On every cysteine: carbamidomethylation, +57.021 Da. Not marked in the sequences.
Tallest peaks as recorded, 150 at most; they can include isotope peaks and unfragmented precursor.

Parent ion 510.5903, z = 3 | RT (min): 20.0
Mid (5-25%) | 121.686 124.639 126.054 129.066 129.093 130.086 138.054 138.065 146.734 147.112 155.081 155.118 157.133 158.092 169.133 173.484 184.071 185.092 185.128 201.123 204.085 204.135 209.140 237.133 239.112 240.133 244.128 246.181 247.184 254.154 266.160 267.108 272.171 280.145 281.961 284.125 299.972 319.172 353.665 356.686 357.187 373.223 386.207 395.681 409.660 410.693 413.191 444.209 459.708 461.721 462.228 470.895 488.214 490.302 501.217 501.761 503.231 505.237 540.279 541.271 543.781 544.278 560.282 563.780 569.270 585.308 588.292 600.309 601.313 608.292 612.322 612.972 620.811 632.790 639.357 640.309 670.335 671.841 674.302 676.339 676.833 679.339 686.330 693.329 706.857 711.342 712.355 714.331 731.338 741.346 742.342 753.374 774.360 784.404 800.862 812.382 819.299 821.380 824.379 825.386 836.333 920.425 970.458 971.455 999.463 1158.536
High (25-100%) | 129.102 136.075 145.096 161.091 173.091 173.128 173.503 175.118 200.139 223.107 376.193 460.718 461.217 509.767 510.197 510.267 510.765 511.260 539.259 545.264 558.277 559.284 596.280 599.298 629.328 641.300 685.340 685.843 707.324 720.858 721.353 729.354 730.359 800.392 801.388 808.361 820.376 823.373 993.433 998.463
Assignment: TAAKGEATAERPGEAA (0.99)
Formula: C62H104N20O25
Error: +0.6 ppm
Share of listed intensity explained: 22%
Bond coverage: 11 of 15
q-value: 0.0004
Source protein: Myristoylated alanine-rich C-kinase substrate (Marcks, P26645)
Location: 8-23
Neutral mass: 1528.749 Da
Ions assigned:
ion	m/z
y2	161.091
y5	444.209
y6	600.309
y7	729.354
y8	800.392
y12	1158.536
y14++	679.339
b2	173.091
b3	244.128
b7	629.328
b11++	543.781
b13++	620.811
b14++	685.340
b15++	720.858
y7-H2O	711.342
y14-H2O++	670.335
b2-H2O	155.081
b6-H2O	540.279
b8-H2O	712.355
b8-H2O++	356.686
b14-H2O++	676.339
a2	145.096
internal PGE	284.125
internal AER	357.187
internal AKGE	386.207
y6 13C	601.313
b14++ 13C	685.843
y7 13C	730.359

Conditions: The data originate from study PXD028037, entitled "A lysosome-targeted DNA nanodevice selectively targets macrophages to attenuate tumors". Sample source (organism): Mus musculus. The digesting enzyme was trypsin. Fragmentation by HCD; spectra measured on Orbitrap Fusion Lumos.